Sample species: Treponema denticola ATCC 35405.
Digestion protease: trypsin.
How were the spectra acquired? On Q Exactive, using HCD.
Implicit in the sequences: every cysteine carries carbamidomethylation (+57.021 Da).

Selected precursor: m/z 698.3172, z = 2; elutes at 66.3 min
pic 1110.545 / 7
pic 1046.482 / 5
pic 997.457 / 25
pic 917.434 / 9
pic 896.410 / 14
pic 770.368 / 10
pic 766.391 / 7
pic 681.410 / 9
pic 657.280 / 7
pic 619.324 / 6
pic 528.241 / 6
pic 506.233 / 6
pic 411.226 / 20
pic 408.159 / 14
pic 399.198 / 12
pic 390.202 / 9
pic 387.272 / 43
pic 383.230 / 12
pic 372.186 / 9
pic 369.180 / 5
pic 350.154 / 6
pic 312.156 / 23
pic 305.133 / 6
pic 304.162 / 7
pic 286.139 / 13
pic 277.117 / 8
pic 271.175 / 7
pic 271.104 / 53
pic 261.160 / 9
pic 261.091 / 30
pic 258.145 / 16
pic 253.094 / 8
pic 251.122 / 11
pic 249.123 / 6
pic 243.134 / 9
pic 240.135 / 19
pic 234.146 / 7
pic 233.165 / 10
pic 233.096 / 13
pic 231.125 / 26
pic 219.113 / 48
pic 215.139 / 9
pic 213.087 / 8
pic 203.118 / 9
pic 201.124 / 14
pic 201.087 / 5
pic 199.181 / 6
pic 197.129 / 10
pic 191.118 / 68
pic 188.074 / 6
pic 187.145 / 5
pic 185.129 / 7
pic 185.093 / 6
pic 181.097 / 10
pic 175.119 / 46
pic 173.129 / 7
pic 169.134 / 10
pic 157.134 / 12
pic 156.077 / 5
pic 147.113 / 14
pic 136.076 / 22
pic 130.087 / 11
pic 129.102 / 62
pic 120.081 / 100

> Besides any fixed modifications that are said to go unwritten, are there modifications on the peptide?
No, none.

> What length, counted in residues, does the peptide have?
Its length is 11 residues.

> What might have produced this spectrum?
AFMEFLEEKHD (confident)

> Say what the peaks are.
120.08 is imm. F, 191.12 is a2, 271.10 is y2, 219.11 is b2, 408.16 is internal FME, 399.20 is y3, 770.37 is y6, 917.43 is y7, 390.20 is internal EFL, 253.09 is y2-H2O, 657.28 is y5, 528.24 is y4, 350.15 is b3, 1046.48 is y8